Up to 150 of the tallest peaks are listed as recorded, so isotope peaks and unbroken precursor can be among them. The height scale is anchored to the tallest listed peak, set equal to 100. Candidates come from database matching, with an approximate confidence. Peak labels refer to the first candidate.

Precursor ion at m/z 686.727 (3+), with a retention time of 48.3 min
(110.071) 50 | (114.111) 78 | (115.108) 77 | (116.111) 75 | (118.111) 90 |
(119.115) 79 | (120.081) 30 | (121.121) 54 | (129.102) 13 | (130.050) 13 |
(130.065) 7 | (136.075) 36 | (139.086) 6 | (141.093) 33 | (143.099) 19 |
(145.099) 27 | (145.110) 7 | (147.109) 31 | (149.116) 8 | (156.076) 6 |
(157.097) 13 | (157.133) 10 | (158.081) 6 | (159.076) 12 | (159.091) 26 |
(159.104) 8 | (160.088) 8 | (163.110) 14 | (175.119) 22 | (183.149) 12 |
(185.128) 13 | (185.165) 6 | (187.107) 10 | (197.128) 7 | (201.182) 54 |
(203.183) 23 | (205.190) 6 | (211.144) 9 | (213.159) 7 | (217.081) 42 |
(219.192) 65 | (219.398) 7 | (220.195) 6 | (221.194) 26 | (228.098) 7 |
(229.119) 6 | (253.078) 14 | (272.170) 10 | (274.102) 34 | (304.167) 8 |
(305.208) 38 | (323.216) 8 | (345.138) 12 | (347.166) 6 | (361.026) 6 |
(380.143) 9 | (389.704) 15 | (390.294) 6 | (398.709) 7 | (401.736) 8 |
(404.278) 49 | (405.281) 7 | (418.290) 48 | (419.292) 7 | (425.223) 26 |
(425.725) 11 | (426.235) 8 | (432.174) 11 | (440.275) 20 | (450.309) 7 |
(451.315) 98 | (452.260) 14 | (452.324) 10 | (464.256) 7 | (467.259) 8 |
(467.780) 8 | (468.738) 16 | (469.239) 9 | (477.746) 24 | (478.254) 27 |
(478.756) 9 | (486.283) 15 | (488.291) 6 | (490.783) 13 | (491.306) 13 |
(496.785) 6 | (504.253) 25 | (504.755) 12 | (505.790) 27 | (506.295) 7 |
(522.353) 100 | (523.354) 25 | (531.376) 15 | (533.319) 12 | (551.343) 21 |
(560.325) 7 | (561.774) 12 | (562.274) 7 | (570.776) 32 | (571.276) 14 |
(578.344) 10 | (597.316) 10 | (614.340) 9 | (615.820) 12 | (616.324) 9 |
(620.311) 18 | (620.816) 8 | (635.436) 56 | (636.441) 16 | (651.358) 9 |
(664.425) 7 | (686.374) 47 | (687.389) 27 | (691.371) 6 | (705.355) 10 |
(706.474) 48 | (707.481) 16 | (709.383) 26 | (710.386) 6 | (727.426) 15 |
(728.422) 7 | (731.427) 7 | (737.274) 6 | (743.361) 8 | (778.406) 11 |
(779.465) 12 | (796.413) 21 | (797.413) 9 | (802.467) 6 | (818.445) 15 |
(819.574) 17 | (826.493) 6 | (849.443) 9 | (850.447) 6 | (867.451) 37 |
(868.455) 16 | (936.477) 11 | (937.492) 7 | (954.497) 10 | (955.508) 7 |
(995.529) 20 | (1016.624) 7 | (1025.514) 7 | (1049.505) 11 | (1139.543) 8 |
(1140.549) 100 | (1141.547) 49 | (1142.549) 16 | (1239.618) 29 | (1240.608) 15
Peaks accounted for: tag reporter at 114.111 | tag reporter at 115.108 | tag reporter at 116.111 | tag reporter at 118.111 | tag reporter at 119.115 | tag reporter at 121.121 | int. SAD at 274.102 | int. ASAD at 345.138 | b(1) at 404.278 | b(1)+i at 405.281 | y(1) at 451.315 | b(2) at 491.306 | y(2) at 522.353 | y(2)+i at 523.354 | b(3)-H2O at 560.325 | b(3) at 578.344 | y(3) at 635.436 | y(3)+i at 636.441 | b(4)-H2O at 691.371 | y(4) at 706.474 | y(4)+i at 707.481 | b(4) at 709.383 | b(4)+i at 710.386 | b(5)-H2O at 778.406 | b(5) at 796.413 | b(5)+i at 797.413 | b(6)-H2O at 849.443 | b(6)-H2O+i at 850.447 | b(6) at 867.451 | b(6)+i at 868.455 | b(7)-H2O at 936.477 | b(7) at 954.497 | b(7)+i at 955.508 | y(7)-NH3 at 1016.624 | b(8) at 1025.514 | b(9) at 1140.549 | b(9)+i at 1141.547 | b(9)+2i at 1142.549 | b(10) at 1239.618
Best match: (itraq8)-VSSMSASADVLALAK(itraq8) [high]
Chemical formula: C75[13C]14H156N22[15N]2O28S
Monoisotopic mass: 2057.1652 Da
Bond coverage: 14 of 14
Source protein: Ubiquinol-cytochrome c reductase, Rieske iron-sulfur polypeptide 1 (C7M84_011510, A0A3R7Q749)
Species: Penaeus vannamei
Measured neutral mass: 2057.159 Da
Cleavage: one end was not made by the enzyme
Stretches of unproven order: none

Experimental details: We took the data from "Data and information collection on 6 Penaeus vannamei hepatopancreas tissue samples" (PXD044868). The sample was obtained from Penaeus vannamei. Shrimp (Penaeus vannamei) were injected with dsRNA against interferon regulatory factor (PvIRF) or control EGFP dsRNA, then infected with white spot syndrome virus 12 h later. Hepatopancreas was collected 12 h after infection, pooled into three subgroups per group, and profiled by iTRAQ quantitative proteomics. Conditions of this sample: material: hepatopancreas; treatment: white spot syndrome virus infection; time: 12 h post infection. Protease used: trypsin. Data were collected on Q Exactive HF.